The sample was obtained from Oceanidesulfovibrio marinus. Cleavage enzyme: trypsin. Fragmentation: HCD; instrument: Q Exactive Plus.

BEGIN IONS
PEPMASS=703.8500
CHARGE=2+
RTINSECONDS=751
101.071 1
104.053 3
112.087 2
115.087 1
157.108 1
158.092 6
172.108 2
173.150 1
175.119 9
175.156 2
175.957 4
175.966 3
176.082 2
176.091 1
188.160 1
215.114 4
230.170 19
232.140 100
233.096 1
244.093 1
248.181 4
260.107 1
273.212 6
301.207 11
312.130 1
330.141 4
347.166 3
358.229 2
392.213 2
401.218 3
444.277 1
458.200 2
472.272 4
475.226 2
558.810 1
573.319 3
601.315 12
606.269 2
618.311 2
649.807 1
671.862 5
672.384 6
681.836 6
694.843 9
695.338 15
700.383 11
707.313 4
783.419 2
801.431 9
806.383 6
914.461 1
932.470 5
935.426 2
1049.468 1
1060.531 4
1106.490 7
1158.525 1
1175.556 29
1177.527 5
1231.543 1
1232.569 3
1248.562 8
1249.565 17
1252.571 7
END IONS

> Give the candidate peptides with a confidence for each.
[+229.1629]-AGNEVTMQDGR, probability 0.99

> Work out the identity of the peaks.
imm Q (101.071), imm M (104.053), imm R-NH3 (112.087), y1-H2O (157.108), y1-NH3 (158.092), y1 (175.119), y2-NH3 (215.114), whole tag (230.170), y2 (232.140), int. TM (233.096), int. NE (244.093), int. MQ (260.107), a1 (273.212), b1 (301.207), y3-NH3 (330.141), y3 (347.166), b2 (358.229), a3 (444.277), y4-NH3 (458.200), b3 (472.272), y4 (475.226), a4 (573.319), b4 (601.315), y5 (606.269), a5 (672.384), p-H2O++ (694.843), p-NH3++ (695.338), b5 (700.383), y6 (707.313), b6-H2O (783.419), b6 (801.431), y7 (806.383), b7-H2O (914.461), b7 (932.470), y8 (935.426), y9 (1049.468), b8 (1060.531), y10 (1106.490), b9-NH3 (1158.525), b9 (1175.556), b10 (1232.569)